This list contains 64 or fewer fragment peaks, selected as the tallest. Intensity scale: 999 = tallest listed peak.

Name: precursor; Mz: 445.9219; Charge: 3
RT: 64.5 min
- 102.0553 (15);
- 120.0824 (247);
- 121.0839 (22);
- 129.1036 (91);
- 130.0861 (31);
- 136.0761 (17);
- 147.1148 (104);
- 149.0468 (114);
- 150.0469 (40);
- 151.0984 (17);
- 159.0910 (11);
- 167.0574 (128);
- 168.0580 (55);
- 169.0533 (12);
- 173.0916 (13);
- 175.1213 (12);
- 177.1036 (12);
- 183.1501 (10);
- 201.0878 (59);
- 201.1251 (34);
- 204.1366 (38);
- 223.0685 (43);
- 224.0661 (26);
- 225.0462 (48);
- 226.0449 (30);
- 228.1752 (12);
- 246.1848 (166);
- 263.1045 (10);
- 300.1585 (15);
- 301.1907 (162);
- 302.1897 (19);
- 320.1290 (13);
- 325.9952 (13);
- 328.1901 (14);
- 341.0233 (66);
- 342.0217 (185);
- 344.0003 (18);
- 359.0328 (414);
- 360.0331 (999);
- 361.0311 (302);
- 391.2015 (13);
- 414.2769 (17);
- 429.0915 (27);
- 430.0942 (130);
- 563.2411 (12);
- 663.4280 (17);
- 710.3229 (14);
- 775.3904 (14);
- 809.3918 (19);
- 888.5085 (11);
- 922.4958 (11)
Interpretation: FGDFKDVLIPGK [fairly high, 95%]
Modifications: none
Molecular formula: C64H98N14O17
Theoretical neutral mass: 1334.7234 Da
Precursor mass error: +15.3 ppm
Explained intensity: 20%
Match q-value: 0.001
Source protein: Endoplasmic reticulum resident protein 44 (ERP44, Q9BS26)
Species: Homo sapiens
Measured neutral mass: 1334.744 Da
Peptide ends: one end was not made by the enzyme
Fragment ions: imm(F) at 120.08, imm(F) isotope at 121.08, y(1)-H2O at 129.10, y(1)-NH3 at 130.09, y(1) at 147.11, y(3) 2+ at 151.10, a(2) at 177.10, y(2) at 204.14, y(3) at 301.19, b(3) at 320.13, y(4) at 414.28, b(6) at 710.32, b(7) at 809.39

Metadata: Sampled organism(s): Homo sapiens. Sample details: strain: HK-2; material: cells; treatment: sodium oxalate. Proteins were digested with trypsin. Instrument: Q Exactive (fragmentation by HCD).